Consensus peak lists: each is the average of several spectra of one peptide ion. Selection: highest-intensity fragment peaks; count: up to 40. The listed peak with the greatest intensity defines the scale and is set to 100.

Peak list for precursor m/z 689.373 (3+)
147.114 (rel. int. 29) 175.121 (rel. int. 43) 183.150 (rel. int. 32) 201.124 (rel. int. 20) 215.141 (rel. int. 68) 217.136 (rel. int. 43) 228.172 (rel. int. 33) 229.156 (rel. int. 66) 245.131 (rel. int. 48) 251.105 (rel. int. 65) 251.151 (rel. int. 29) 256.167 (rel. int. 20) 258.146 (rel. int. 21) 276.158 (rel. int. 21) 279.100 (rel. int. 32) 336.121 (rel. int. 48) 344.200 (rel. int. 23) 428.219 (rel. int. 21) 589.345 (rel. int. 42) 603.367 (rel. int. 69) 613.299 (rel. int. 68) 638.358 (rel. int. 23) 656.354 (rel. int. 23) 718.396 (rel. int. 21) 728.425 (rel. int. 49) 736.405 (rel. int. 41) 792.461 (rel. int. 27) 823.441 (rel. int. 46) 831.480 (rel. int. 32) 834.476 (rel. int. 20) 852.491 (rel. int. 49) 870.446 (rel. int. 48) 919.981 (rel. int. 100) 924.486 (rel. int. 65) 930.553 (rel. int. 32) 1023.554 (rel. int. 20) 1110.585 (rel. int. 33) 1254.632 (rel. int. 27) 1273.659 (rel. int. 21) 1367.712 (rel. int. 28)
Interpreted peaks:
* 919.981 = y16 2+
* 728.425 = y6
* 870.446 = y15 2+
* 1110.585 = b10
* 228.172 = b2
* 147.114 = y1
* 1367.712 = y11
* 1254.632 = y10
* 656.354 = y17 3+
* 276.158 = y2
* 258.146 = y2-H2O
Proposed sequence: VKVGDTVIEFDLPLLEEK plus a sodium ion in place of a proton (+21.982 Da), site not determined, probability 99%
Protein: PTS system glucose-specific EIIA component (crr, P69783); Protein positions: 114-131

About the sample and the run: Material from Escherichia coli was analysed. Fragmented by HCD.